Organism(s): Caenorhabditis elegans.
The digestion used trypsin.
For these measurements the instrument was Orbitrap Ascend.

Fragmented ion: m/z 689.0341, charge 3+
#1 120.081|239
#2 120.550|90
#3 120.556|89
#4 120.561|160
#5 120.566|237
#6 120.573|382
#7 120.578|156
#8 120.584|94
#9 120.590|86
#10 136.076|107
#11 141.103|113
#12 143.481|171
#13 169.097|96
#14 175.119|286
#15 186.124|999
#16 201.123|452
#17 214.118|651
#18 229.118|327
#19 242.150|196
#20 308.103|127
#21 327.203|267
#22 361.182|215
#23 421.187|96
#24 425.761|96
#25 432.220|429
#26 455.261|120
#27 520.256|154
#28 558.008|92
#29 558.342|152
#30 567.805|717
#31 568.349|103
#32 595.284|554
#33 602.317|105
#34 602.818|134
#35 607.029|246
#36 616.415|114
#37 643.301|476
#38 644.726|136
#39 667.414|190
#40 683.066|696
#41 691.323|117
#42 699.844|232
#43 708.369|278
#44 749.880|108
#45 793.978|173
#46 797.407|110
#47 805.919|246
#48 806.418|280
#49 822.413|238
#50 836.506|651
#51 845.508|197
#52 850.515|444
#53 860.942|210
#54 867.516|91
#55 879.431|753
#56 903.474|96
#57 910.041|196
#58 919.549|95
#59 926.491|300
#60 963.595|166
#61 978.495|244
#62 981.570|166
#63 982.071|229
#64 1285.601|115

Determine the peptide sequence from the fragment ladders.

For the precursor at m/z 689.0341 in charge state 3+, the neutral mass is 2064.080 Da.

In the y series, reading runs from the C-terminus and begins at water plus a proton (19.018):
y1 175.119: +156.101 = R
y? 361.182: +186.063 = a gap that could be W, or A + D, or E + G
y? 432.220: +71.038 = A
y? 595.284: +163.064 = Y
y? 708.369: +113.085 = L/I
y? 822.413: +114.044 = N
y? 879.431: +57.018 = G
y? 978.495: +99.064 = V
y? 1285.601: +307.106 = a gap that could be C(+57.02) + F
Subtracting the last y ion from MH+: 779.49 = residues not identified by this step

b series from the N-terminal end, starting value H+ (1.007):
b2 214.118: +213.111 = a gap that could be G + R, or N + V
b3 327.203: +113.085 = L/I
b4 455.261: +128.058 = Q
b5 568.349: +113.088 = L/I
b6 667.414: +99.065 = V

Given the precursor mass, the b ion at 667.414 and the y ion at 1285.601 break bonds that are 113.08 apart: L/I

These steps get as far as (213.111 Da)LQLVL(307.106 Da)VGNLYA(186.063 Da)R, leaving the gaps open. L = Leu or Ile.

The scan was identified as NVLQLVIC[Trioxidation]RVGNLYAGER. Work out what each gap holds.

NV weighs 213.111, for the gap of 213.111.
C[Trioxidation]R weighs 307.095, for the gap of 307.106.
GE weighs 186.064, for the gap of 186.063.
The peptide's calculated mass is 2064.079 Da.

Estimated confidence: 90%
Annotated peaks: Imm-Y 136.08, y1 175.12, a2 186.12, b2 214.12, LQ internal 242.15, C[Trioxidation]R internal 308.10, b3 327.20, y3 361.18, IC[Trioxidation]R internal 421.19, y4 432.22, b4 455.26, VIC[Trioxidation]R internal 520.26, y10^2 567.81, b5 568.35, y5 595.28, y11^2 643.30, b6 667.41, y12^2 699.84, y6 708.37, y14-NH3^2 797.41, y14^2 805.92, y14^2 iso1 806.42, y7 822.41, y15-H2O^2 860.94, y8 879.43, y16^2 926.49, y9 978.50, y11 1285.60